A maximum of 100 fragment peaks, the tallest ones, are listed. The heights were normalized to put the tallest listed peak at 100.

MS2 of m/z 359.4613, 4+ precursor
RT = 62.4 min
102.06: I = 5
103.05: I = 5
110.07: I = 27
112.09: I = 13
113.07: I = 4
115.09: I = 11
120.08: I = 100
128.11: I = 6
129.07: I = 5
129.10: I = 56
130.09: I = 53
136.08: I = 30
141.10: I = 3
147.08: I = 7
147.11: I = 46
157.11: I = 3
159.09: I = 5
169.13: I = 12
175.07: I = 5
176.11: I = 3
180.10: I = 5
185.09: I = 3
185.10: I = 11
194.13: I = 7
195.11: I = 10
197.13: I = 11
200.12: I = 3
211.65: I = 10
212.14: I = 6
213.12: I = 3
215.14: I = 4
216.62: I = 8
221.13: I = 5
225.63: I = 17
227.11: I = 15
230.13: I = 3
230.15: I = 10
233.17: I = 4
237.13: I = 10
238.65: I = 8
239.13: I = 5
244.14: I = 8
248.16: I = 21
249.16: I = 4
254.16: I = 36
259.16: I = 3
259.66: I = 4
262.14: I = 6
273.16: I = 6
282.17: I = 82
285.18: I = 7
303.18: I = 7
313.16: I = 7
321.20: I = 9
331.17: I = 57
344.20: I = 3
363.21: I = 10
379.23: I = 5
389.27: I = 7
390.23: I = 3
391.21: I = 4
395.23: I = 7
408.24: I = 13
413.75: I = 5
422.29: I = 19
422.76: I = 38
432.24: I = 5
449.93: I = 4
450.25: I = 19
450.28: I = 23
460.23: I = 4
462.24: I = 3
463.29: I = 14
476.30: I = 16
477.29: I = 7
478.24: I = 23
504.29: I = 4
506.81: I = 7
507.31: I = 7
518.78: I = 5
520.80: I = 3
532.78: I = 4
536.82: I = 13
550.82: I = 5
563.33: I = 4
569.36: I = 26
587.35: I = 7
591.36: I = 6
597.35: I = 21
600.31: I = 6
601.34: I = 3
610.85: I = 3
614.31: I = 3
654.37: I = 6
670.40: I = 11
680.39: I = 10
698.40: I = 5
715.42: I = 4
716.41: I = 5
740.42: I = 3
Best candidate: SSRFLPRPVFTK
Assignment confidence: 99%
Not ruled out: -
Mods: none; Theoretical neutral mass: 1433.8143 Da; Error: +1.2 ppm; Share of listed intensity explained: 45%; Bond coverage: 9 of 11; Source protein: Glutathione S-transferase Mu 3 (Gstm3, P19639); Observed mass: 1433.816 Da
Assignments: 112.09 [immonium R-NH3]; 120.08 [immonium F]; 129.10 [y1-H2O]; 130.09 [y1-NH3]; 147.08 [a2]; 147.11 [y1]; 175.07 [b2]; 230.15 [y2-H2O]; 248.16 [y2]; 303.18 [a3]; 313.16 [b3-H2O]; 331.17 [b3]; 344.20 [internal PVF]; 391.21 [internal SRF]; 395.23 [y3]; 413.75 [y7-H2O^2]; 422.76 [y7^2]; 449.93 [y11^3]; 450.25 [a4]; 450.28 [internal PRPV]; 460.23 [b4-H2O]; 478.24 [b4]; 504.29 [internal SRFL]; 520.80 [b9^2]; 591.36 [y5]; 597.35 [internal PRPVF]; 698.40 [internal PRPVFT]

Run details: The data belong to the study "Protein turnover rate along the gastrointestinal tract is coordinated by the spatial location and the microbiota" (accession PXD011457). Sample species: Mus musculus. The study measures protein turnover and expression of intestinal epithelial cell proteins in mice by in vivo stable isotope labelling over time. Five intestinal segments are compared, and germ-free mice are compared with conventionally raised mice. The enzyme used for digestion was trypsin. Fragmentation method: HCD.